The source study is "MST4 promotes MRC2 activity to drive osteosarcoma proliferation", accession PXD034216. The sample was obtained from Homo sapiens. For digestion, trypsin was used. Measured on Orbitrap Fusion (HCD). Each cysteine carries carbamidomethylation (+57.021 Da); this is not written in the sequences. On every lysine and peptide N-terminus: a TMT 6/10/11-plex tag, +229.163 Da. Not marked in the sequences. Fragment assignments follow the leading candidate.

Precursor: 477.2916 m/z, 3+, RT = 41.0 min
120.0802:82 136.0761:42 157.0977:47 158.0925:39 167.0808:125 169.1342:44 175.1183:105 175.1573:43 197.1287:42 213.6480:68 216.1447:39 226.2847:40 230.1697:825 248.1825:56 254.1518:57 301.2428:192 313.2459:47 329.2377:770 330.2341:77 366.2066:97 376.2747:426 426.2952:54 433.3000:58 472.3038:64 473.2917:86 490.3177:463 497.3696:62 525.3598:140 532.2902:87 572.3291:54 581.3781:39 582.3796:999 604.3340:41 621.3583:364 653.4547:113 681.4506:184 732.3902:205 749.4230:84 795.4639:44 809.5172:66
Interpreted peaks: 376.27 = y1, 490.32 = y2, 621.36 = y3, 749.42 = y4, 329.24 = b1, 426.30 = b2, 525.36 = b3, 582.38 = b4, 681.45 = b5, 809.52 = b6, 473.29 = y2-NH3, 604.33 = y3-NH3, 732.39 = y4-NH3, 301.24 = a1, 497.37 = a3, 653.45 = a5, 157.10 = int VG, 169.13 = int PV-CO, 197.13 = int PV, 254.15 = int PVG, 230.17 = tag ion
Peptide: VPVGVQMNK
Match confidence: near certain
PTMs: only the fixed ones | Elemental formula: C58[13C]8H114N14[15N]2O16S | Monoisotopic mass: 1428.8529 Da | Matched intensity: 81% | Precursor neutral mass: 1428.853 Da